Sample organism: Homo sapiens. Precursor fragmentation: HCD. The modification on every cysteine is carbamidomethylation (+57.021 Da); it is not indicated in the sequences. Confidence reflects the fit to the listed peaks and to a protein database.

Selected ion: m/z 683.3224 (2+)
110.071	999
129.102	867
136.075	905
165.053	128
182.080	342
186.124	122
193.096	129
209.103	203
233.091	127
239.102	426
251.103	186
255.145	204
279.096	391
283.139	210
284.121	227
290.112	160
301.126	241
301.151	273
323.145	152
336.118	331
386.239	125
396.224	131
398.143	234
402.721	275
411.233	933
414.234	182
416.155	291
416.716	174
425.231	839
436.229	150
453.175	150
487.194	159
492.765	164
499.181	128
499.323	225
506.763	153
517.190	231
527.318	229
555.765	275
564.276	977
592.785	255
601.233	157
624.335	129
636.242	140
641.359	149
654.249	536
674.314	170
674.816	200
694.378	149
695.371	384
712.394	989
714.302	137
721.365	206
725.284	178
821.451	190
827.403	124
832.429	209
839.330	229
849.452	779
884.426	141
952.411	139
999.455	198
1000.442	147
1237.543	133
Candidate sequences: {"KGDLLNAHYDGY": "99%"}
Calculated monoisotopic mass: 1364.6361 Da | Precursor error: -4.3 ppm | Bonds covered: 11 of 11 | Protein match: Peptidyl-prolyl cis-trans isomerase FKBP7 (FKBP7, Q9Y680) | Taxon: Homo sapiens
What each peak is: 110.07: immonium H, 712.39: b7, 564.28: b10++, 136.08: immonium Y, 425.23: b8++, 849.45: b8, 654.25: y5, 239.10: y2, 279.10: YD internal, 695.37: b7-NH3, 182.08: y1, 336.12: y3-H2O, 416.16: HYD internal, 555.77: b10-NH3++, 301.15: b3, 592.79: b11++, 301.13: HY internal, 517.19: y4, 839.33: y7, 527.32: b5, 284.12: b3-NH3, 499.32: a5, 283.14: b3-H2O, 832.43: b8-NH3, 209.10: AH internal, 674.82: precursor-NH3++, 251.10: YD-CO internal, 414.23: b4, 725.28: y6, 416.72: b8-NH3++, 674.31: precursor-H2O++, 487.19: AHYD internal, 506.76: b9++, 323.15: NAH internal, 436.23: LNAH internal, 694.38: b7-H2O, 641.36: b6, 636.24: y5-H2O, 952.41: y8, 1237.54: y11, 396.22: b4-H2O, 624.34: b6-NH3, 499.18: y4-H2O, 386.24: a4, 186.12: b2